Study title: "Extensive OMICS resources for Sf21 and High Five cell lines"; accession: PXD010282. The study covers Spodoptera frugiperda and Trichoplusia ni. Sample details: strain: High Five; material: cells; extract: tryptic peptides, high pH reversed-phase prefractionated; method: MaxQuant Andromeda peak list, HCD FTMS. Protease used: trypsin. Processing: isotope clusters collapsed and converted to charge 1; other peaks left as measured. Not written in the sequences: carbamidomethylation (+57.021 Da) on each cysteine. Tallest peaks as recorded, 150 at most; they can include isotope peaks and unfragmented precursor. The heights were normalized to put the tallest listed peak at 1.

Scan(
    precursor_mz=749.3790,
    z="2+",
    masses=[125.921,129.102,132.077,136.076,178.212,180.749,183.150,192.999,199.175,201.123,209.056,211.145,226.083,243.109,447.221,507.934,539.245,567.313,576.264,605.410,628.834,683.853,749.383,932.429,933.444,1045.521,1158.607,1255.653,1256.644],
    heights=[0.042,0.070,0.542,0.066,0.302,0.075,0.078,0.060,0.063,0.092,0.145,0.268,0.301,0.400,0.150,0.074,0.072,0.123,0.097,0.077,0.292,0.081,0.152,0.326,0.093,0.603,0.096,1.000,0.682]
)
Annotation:
- y4, 447.221
- y5 +E, 576.264
- y8 +QDI, 932.429
- y9 +L, 1045.521
- y10 +L, 1158.607
- y11 +P, 1255.653
- b2 +NQ, 243.109
- y1-18, 129.102
- y12-17(2+), 683.853
- b2-17, 226.083
- precursor(2+), 749.383
- int(PL-28), 183.150
- int(PL), 211.145
- int(PLLQD), 567.313
Proposed sequence: NQPLLQDIENGEK
Posterior probability: 99%
Chemical formula: C63H104N18O24; Precursor error: -2.4 ppm; Neutral mass: 1496.743 Da; Stretches of unproven order: N1-Q2, Q6-I8, N10-K13